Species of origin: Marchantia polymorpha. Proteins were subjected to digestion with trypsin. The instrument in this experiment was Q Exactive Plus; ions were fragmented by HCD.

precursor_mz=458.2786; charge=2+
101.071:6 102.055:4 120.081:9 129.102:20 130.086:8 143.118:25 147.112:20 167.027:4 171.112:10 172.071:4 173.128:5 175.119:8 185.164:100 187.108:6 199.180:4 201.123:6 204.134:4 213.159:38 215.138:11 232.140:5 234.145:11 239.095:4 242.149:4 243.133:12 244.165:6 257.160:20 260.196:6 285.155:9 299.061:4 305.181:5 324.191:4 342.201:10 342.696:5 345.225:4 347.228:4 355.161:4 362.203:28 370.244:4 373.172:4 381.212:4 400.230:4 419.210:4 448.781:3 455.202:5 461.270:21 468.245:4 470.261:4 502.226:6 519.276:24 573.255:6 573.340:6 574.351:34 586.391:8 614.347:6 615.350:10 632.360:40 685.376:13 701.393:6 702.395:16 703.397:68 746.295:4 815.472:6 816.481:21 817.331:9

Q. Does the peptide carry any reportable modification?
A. No, there is none to report.

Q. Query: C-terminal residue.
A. K (lysine).

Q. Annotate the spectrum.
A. y1 (147.112), y2 (234.145), y3 (305.181), y4 (362.203), y5 (461.270), y6 (574.351), y7 (703.397), y8 (816.481), b2 (213.159), b3 (342.201), y1-H2O (129.102), y1-NH3 (130.086), y8-NH3 2+ (400.230), b3-H2O (324.191), a2 (185.164), internal LE-CO (215.138), internal LE (243.133), imm. E (102.055)

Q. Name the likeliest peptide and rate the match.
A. VLELVGASK
Reliability: 99%
Likely also present: GGGILGDSIK/2 at m/z 458.76, with b3 (172.071), y2 (260.196), b4 (285.155), y3 (347.228), y5 (519.276), y6 (632.360)